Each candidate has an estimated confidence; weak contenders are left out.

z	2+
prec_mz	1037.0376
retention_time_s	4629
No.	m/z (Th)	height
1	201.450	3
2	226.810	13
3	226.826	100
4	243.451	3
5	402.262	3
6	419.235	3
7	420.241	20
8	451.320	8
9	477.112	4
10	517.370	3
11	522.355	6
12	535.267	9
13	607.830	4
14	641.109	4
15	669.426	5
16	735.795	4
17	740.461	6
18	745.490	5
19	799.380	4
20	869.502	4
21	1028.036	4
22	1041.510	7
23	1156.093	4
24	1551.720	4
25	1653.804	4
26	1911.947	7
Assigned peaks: 420.24 (b1) | 535.27 (b2) | 451.32 (y1) | 1041.51 (b6) | 522.36 (y2) | 740.46 (y4) | 669.43 (y3) | 1551.72 (b10) | 869.50 (y5) | 799.38 (b4) | 1028.04 (p-H2O(2+))
Call: (tmtpro)-N(deam)DTYLEYEAFAK(tmtpro)
Confidence in the match: firm
Error: +0.3 ppm
Share of listed intensity explained: 32%
Precursor neutral mass: 2072.061 Da
Order taken from the database: T3-Y4, L5-E6

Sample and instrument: Proteolysis: trypsin. MS used: Orbitrap Fusion Lumos.